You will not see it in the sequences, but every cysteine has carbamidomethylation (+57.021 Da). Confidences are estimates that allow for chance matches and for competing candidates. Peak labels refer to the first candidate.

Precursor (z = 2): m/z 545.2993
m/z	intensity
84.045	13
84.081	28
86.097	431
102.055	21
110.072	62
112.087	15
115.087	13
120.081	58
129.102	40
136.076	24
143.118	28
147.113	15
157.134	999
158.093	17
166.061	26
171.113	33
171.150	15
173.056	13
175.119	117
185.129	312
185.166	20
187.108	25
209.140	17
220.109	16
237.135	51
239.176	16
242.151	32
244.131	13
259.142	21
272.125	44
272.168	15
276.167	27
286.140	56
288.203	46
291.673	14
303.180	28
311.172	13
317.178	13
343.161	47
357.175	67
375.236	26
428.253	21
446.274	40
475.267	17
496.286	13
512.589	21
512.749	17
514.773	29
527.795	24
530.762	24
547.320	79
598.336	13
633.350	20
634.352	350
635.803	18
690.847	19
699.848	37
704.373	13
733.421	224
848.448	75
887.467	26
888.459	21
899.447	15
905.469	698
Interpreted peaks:
175.119 → y1
276.167 → y2
375.236 → y3
446.274 → y4
547.320 → y5
634.352 → y6
733.421 → y7
848.448 → y8
905.469 → y9
185.129 → b2
242.151 → b3
357.175 → b4
158.093 → y1-NH3
259.142 → y2-NH3
887.467 → y9-H2O
157.134 → a2
143.118 → IG-CO internal
171.113 → IG internal
173.056 → GD internal
187.108 → VS internal
272.125 → GDV internal
286.140 → IGD internal
86.097 → imm. L/I
112.087 → imm. R-NH3
Top candidate: AIGDVSTAVTR, 0.99
Theoretical neutral mass: 1088.5826 Da; Precursor mass error: +1.3 ppm; Backbone bonds with an ion: 9 of 10; Protein: Circadian input-output histidine kinase CikA (FRAAL6414, Q0RBZ3); Residues: 549-559; Species: Frankia alni; Precursor neutral mass: 1088.584 Da

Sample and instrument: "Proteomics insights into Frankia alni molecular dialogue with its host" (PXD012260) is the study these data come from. Sample: Frankia alni ACN14a. Recorded for this sample: strain: ACN14a. Peptides were produced with trypsin as the protease. The instrument in this experiment was Q Exactive.